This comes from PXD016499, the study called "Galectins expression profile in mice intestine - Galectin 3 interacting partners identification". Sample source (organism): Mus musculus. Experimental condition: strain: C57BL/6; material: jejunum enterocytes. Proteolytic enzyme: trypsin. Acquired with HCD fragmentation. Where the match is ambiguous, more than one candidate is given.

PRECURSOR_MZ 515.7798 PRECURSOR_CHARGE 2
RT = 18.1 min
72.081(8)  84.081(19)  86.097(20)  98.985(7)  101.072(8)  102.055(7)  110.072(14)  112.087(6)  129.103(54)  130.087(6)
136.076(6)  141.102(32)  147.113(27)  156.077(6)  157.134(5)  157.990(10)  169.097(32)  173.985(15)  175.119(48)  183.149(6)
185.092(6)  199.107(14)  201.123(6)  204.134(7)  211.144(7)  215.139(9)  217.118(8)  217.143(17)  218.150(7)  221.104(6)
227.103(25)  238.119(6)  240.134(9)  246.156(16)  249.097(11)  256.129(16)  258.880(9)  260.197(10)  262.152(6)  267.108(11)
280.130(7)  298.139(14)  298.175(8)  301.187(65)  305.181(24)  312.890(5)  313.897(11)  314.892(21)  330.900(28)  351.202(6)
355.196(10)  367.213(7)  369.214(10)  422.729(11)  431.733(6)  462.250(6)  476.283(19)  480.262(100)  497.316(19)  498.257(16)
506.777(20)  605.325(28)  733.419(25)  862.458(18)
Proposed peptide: APEKETISR [firm]
Elemental formula: C43H75N13O16
Precursor error: -0.4 ppm
Matched intensity: 42%
Bond coverage: 7 of 8
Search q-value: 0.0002
Organism: Mus musculus
Peak identities:
* 480.262 = y(8)++
* 175.119 = y(1)+
* 141.102 = a(2)+
* 169.097 = b(2)+
* 605.325 = y(5)+
* 733.419 = y(6)+
* 506.777 = p-H2O++
* 86.097 = imm. L/I
* 84.081 = imm. K-NH3
* 476.283 = y(4)+
* 862.458 = y(7)+
* 298.139 = b(3)+
* 422.729 = y(7)-H2O++
* 355.196 = internal-PEK
* 367.213 = y(6)++
* 102.055 = imm. E
* 280.130 = b(3)-H2O+
* 431.733 = y(7)++
* 112.087 = imm. R-NH3
* 262.152 = y(2)+